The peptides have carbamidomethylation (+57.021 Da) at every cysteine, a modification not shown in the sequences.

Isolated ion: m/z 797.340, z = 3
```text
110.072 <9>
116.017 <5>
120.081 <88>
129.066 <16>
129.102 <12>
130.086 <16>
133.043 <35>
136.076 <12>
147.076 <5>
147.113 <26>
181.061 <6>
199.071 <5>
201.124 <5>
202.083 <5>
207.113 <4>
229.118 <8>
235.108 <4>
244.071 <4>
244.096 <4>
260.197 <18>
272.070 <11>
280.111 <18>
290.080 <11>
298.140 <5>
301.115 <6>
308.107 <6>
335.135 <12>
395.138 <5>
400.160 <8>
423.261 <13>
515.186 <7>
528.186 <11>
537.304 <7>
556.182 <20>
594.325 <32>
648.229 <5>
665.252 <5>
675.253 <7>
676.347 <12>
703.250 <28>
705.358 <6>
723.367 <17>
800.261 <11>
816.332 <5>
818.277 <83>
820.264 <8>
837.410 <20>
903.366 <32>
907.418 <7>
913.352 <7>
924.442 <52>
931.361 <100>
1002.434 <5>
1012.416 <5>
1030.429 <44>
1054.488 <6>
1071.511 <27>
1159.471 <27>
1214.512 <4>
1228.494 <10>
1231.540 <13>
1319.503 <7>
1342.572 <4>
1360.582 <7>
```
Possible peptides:
1. DGMDHFDIVECFSNEGNYLK: secure
Chemical formula: C103H148N26O36S2 | Monoisotopic mass: 2388.9991 Da | Share of listed intensity explained: 91% | Bonds covered: 15 of 19 | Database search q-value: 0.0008 | Neutral mass: 2388.998 Da
Peaks accounted for:
```text
110.072 <9> H immonium
116.017 <5> unknown
120.081 <88> F immonium
129.066 <16> unknown
129.102 <12> y1-H2O
130.086 <16> y1-NH3
133.043 <35> C(cam) immonium
136.076 <12> Y immonium
147.076 <5> unknown
147.113 <26> y1
181.061 <6> unknown
199.071 <5> unknown
201.124 <5> internal-DI-CO
202.083 <5> internal-SN
207.113 <4> internal-FS-CO
229.118 <8> internal-DI
235.108 <4> internal-FS
244.071 <4> unknown
244.096 <4> unknown
260.197 <18> y2
272.070 <11> internal-EC-H2O
280.111 <18> internal-CF-CO
290.080 <11> internal-EC
298.140 <5> unknown
301.115 <6> internal-NEG
308.107 <6> internal-CF
335.135 <12> internal-GNY
395.138 <5> internal-CFS
400.160 <8> internal-DHF
423.261 <13> y3
515.186 <7> internal-DHFD
528.186 <11> a5
537.304 <7> y4
556.182 <20> b5
594.325 <32> y5
648.229 <5> unknown
665.252 <5> unknown
675.253 <7> a6
676.347 <12> unknown
703.250 <28> b6
705.358 <6> y6-H2O
723.367 <17> y6
800.261 <11> b7-H2O
816.332 <5> unknown
818.277 <83> b7
820.264 <8> unknown
837.410 <20> y7
903.366 <32> a8
907.418 <7> y8-NH3
913.352 <7> b8-H2O
924.442 <52> y8
931.361 <100> b8
1002.434 <5> a9
1012.416 <5> b9-H2O
1030.429 <44> b9
1054.488 <6> y9-NH3
1071.511 <27> y9
1159.471 <27> b10
1214.512 <4> y10-NH3
1228.494 <10> unknown
1231.540 <13> y10
1319.503 <7> b11
1342.572 <4> y11-H2O
1360.582 <7> y11
```

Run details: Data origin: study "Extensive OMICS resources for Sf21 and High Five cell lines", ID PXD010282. Species in the dataset: Spodoptera frugiperda and Trichoplusia ni. Recorded for this sample: strain: Sf21; material: cells; extract: tryptic peptides, high pH reversed-phase prefractionated; method: MaxQuant Andromeda peak list, HCD FTMS. The protease used was trypsin. Fragment m/z values are singly charged equivalents where a charge could be assigned, and as recorded otherwise.